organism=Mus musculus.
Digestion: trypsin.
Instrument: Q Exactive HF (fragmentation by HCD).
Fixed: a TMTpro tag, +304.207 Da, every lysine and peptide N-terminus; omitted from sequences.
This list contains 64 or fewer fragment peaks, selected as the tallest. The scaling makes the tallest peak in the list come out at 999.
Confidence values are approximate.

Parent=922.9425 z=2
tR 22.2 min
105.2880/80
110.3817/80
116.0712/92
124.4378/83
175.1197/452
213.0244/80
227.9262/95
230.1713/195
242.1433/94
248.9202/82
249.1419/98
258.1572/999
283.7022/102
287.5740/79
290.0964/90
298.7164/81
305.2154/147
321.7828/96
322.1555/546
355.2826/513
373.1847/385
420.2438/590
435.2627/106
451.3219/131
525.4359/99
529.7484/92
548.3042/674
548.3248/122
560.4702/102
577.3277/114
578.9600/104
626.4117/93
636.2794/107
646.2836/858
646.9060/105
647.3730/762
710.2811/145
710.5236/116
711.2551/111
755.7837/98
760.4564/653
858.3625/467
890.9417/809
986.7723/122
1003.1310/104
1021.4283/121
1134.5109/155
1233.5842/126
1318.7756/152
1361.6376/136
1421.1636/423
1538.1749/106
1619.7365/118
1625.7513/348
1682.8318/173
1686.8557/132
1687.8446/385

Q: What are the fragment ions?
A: 175.12 y1; 258.16 y2-CH4SO; 305.22 whole tag; 322.16 y2; 373.18 y3-CH4SO; 420.24 b1; 548.30 b2; 646.28 y6-CH4SO; 647.37 b3; 710.28 y6; 760.46 b4; 858.36 y8-CH4SO; 890.94 parent-CH4SO^2+; 1021.43 y9-CH4SO; 1134.51 y10-CH4SO; 1233.58 y11-CH4SO; 1361.64 y12-CH4SO

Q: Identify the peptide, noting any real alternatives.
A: DQVIYPDSADDM[Oxidation]R
Probability correct: 0.99

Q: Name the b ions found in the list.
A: b1, b2, b3 and b4.

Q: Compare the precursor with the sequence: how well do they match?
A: The calculated m/z equals 922.9364; accordingly, the error equals +6.6 ppm.

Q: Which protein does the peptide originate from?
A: ATP-binding cassette sub-family D member 2 (Abcd2, Q61285), residues 560 to 572.

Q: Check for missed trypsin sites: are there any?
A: It has none.